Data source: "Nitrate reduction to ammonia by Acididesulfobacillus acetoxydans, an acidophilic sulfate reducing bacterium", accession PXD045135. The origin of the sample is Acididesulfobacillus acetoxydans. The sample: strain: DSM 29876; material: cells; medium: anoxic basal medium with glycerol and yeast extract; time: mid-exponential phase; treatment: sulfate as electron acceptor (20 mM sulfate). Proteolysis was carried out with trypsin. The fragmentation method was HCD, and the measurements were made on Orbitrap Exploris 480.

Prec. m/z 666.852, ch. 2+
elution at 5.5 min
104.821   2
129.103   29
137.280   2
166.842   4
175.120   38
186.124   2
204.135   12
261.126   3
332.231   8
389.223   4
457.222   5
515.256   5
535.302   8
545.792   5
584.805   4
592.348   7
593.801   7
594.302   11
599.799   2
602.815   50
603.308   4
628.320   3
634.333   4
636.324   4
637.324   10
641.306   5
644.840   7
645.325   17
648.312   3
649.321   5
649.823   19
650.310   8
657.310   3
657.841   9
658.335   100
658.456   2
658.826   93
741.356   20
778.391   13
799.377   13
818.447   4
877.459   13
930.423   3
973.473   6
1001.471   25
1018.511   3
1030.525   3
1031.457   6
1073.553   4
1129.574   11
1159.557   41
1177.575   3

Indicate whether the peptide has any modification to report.
Nope.

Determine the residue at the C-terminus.
That is lysine (K).

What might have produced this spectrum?
TQREPEPYKGK
Assignment confidence: 99%

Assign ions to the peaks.
129.103 y1-H2O, 186.124 y2-H2O, 204.135 y2, 332.231 y3, 389.223 internal-PYK, 515.256 b4, 592.348 y5, 593.801 b10 2+, 594.302 b5-H2O, 657.841 precursor-H2O 2+, 658.335 precursor-NH3 2+, 741.356 b6, 818.447 y7, 973.473 a8, 1001.471 b8, 1129.574 b9
Probable co-eluting peptide: ENGRVGGEMTKR (2+), giving 175.120 y1, 535.302 y4, 778.391 y7, 799.377 b8, 877.459 y8, 1031.457 b10, 1159.557 b11